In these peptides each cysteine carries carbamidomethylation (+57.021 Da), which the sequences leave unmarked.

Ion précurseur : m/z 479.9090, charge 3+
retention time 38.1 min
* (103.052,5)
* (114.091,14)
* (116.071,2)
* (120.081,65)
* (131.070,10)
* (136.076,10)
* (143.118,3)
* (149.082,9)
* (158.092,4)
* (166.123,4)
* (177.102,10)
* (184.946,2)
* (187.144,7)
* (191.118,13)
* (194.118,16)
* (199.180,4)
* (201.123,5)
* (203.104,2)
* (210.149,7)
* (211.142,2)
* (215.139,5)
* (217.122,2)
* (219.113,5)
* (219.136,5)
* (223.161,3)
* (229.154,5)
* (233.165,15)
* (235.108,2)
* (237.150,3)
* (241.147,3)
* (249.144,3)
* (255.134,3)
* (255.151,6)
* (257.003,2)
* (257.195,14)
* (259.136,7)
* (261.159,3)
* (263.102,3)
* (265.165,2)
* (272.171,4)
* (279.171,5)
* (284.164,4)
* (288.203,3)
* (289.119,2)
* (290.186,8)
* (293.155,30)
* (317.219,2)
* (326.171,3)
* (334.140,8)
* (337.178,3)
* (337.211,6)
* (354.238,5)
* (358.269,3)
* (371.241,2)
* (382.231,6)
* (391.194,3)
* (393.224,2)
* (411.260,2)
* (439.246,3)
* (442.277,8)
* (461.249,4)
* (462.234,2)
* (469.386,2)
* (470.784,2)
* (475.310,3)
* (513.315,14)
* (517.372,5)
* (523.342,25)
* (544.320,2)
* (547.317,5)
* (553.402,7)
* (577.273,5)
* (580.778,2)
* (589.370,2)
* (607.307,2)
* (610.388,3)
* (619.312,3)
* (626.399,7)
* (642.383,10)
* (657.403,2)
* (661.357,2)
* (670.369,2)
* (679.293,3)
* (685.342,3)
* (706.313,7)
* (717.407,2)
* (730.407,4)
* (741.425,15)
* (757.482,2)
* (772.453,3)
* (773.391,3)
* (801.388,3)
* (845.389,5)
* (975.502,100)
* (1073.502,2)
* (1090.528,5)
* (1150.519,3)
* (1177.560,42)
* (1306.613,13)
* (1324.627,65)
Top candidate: IFSDLREWSER [99%]
Modified residues: none
Molecular formula: C64H96N18O20
Precursor error: +0.2 ppm
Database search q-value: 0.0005
Measured neutral mass: 1436.705 Da
Fragment annotation:
120.081: imm(F)
158.092: y_1-NH3+
233.165: a_2+
235.108: internal FS
261.159: b_2+
391.194: y_3+
577.273: y_4+
706.313: y_5+
845.389: y_6-NH3+
975.502: y_7+
1073.502: y_8-NH3+
1090.528: y_8+
1177.560: y_9+
1306.613: y_10-H2O+
1324.627: y_10+
Probable second peptide in the scan: AFDLAAVPR/2 at m/z 480.27, with b_2+ 219.113, y_2+ 272.171, b_3+ 334.140, y_3+ 371.241, y_4+ 442.277, y_5+ 513.315, y_6+ 626.399, y_7+ 741.425

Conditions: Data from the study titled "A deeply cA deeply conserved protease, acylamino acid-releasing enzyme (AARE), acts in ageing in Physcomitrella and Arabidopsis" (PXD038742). Sample conditions: organism: Physcomitrella patens. The digest was prepared with trypsin. The spectra were recorded on Q Exactive.